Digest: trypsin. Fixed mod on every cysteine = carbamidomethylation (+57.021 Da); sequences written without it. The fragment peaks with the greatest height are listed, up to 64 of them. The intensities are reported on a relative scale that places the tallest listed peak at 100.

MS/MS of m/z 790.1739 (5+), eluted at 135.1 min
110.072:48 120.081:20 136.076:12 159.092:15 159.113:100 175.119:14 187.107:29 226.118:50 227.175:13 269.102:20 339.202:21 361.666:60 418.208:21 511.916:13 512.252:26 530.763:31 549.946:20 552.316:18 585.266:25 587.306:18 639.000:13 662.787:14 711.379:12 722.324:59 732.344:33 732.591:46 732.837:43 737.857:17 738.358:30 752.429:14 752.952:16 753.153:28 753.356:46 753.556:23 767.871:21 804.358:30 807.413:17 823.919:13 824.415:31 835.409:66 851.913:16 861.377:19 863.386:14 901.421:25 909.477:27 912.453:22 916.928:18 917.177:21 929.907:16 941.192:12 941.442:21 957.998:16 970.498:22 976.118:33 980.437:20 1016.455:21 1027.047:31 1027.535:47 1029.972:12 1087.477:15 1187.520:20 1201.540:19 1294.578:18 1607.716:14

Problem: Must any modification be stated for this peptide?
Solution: The answer is no.

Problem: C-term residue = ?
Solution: R, arginine.

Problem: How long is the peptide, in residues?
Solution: It contains 33 residues.

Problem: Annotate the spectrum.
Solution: 175.119: y1 +R | 552.316: y4 +TYL | 752.429: y6 +SL | 912.453: y7 +C | 1187.520: y9 +CD | 662.787: y10++ +H | 1607.716: y12 +PW | 804.358: y12++ | 861.377: y13++ +N | 929.907: y14++ +H | 980.437: y15++ +T | 1029.972: y16++ +V | 1087.477: y17++ +D | 1201.540: y19++ +DL | 1294.578: y20++ +W | 863.386: y20+++ | 976.118: y23+++ +PQL | 752.952: y31^5 | 187.107: b2 +SV | 585.266: y9-H2O++ | 753.356: b8-H2O | 159.113: a2 | 226.118: int. PGA | 339.202: int. LPQ | 110.072: imm H | 120.081: imm F | 136.076: imm Y | 159.092: imm W | 753.153: y31^5 isotope

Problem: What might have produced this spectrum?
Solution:
1. SVPPGAFDHLPQLWDLDVTHNPWHCDCSLTYLR (almost certain, 99%)